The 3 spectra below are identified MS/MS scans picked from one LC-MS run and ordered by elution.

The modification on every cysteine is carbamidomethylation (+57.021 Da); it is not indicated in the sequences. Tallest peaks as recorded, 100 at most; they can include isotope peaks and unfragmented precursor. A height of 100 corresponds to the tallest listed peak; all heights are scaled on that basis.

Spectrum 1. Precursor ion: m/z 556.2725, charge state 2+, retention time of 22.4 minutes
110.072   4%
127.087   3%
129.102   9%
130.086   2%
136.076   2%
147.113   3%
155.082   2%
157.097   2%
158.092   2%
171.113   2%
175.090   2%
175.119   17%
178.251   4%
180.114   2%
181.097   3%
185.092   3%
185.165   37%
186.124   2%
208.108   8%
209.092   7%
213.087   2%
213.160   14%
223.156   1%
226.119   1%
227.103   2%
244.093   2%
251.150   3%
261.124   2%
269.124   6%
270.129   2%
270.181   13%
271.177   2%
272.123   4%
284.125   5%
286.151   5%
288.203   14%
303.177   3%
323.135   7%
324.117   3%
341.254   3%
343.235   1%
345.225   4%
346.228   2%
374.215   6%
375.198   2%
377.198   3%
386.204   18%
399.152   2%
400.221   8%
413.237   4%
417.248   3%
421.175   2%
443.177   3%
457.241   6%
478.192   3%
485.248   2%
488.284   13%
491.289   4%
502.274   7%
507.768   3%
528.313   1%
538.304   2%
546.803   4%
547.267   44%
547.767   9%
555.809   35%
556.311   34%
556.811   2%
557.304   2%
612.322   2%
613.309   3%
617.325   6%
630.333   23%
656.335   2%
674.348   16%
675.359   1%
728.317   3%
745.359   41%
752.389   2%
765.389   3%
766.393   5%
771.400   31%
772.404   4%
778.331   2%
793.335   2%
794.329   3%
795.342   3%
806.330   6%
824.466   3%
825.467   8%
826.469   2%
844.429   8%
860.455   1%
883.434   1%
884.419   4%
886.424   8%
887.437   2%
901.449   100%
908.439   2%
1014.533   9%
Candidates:
1. QPDPGEAEIR	secure, 99%
Ion assignments: 158.092 y1-NH3, 175.119 y1, 208.108 b2-H2O, 209.092 b2-NH3, 226.119 b2, 271.177 y2-NH3, 284.125 internal-PGE, 288.203 y2, 323.135 b3-H2O, 324.117 b3-NH3, 377.198 y7-H2O²⁺, 386.204 y7²⁺, 399.152 internal-DPGE, 400.221 y3-NH3, 417.248 y3, 421.175 b4-NH3, 478.192 b5-NH3, 488.284 y4, 547.267 prec-H2O²⁺, 547.767 prec-H2O²⁺ M+1, 617.325 y5, 656.335 y6-H2O, 674.348 y6, 771.400 y7, 772.404 y7 M+1, 806.330 b8-H2O, 886.424 y8

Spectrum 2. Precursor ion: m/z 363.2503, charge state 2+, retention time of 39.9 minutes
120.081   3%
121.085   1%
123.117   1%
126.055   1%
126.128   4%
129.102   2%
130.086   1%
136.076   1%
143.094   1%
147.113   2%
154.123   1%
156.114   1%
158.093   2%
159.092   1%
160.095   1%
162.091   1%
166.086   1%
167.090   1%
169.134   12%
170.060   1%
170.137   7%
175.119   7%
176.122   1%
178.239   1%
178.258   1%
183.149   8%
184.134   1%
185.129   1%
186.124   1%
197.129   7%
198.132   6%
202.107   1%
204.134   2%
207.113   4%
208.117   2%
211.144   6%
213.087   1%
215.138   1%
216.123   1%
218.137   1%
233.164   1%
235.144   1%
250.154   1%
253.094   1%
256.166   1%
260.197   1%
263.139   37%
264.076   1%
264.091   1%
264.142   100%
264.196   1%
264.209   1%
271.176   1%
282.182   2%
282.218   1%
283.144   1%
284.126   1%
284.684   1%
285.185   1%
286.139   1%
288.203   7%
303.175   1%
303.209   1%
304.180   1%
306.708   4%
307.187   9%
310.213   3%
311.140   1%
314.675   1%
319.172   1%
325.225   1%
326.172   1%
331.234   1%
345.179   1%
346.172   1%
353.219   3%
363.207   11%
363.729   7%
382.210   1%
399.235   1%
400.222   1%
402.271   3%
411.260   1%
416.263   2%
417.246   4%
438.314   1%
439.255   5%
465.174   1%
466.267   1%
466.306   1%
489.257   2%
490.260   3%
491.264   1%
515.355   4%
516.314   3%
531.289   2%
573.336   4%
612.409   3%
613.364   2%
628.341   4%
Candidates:
1. LPLAALK	probable, 90%
Ion assignments: 129.102 y1-H2O, 130.086 y1-NH3, 147.113 y1, 183.149 a2, 211.144 b2, 260.197 y2, 306.708 y6²⁺, 331.234 y3, 402.271 y4, 466.306 b5, 515.355 y5, 612.409 y6

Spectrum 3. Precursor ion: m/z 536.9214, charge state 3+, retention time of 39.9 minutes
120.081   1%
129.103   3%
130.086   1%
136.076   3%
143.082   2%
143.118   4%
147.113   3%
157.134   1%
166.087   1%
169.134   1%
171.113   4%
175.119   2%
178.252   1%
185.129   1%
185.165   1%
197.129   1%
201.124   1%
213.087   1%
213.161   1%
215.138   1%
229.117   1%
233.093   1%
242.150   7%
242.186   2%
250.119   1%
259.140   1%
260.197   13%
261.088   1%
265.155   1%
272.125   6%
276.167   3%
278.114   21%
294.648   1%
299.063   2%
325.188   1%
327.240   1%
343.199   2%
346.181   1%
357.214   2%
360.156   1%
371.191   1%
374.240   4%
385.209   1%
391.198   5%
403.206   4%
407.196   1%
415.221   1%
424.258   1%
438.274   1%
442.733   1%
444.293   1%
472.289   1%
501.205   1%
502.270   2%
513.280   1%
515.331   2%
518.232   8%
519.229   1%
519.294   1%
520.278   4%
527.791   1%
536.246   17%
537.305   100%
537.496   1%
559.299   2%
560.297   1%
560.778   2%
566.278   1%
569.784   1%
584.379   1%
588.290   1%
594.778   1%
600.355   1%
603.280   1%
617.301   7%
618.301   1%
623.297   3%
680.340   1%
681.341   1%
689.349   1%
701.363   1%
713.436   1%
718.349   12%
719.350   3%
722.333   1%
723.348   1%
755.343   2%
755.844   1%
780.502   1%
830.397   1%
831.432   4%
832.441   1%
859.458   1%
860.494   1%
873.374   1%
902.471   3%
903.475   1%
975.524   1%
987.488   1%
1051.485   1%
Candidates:
1. VGTYHGEEIGFM[Oxidation]PR	probable, 90%
Ion assignments: 120.081 Imm-F, 129.103 a2, 136.076 Imm-Y, 175.119 y1, 559.299 y5-CH4SO, 560.297 y5-CH4SO M+1, 566.278 y4, 594.778 y10²⁺, 623.297 y5, 723.348 y13-CH4SO²⁺, 755.343 y13²⁺, 755.844 y13²⁺ M+1, 873.374 b8, 987.488 y9-CH4SO, 1051.485 y9
Probable second peptide in the scan: GLALTVDGNGR, charge 2, m/z 536.79; its peaks: 171.113 b2, 242.150 b3, 346.181 y3, 403.206 y4, 518.232 y5, 617.301 y6, 718.349 y7, 831.432 y8, 902.471 y9

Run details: Taxon: Moorella thermoacetica ATCC 39073. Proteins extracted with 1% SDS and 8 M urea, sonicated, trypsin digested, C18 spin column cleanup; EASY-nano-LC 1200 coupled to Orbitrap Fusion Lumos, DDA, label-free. The sample: strain: ATCC 39073. For digestion, trypsin was used. Acquired on Orbitrap Fusion Lumos with HCD.